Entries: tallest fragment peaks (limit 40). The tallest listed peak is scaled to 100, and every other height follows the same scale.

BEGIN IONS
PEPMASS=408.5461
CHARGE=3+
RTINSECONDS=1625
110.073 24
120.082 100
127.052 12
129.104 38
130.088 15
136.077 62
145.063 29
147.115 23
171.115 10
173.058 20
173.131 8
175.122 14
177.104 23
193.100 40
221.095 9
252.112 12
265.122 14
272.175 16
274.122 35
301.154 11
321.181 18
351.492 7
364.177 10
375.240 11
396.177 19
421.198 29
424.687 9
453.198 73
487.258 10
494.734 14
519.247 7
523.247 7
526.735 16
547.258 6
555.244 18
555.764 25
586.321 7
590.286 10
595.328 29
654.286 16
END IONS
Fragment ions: 110.07 = H immonium, 129.10 = y1-H2O, 130.09 = y1-NH3, 147.12 = y1, 171.12 = b2, 301.15 = y3, 487.26 = y5, 547.26 = y11-NH3++, 555.76 = y11++, 586.32 = y6
Likeliest peptide: IGESNHVSVGN(-17.03)K, 0.70
Neutral mass: 1222.616 Da

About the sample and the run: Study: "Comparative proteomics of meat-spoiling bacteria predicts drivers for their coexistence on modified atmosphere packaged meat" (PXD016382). Recorded for this sample: material: bacterial cells; medium: meat simulation medium; time: exponential growth phase. The protease used was trypsin. How were the spectra acquired? On Q Exactive HF-X, using HCD.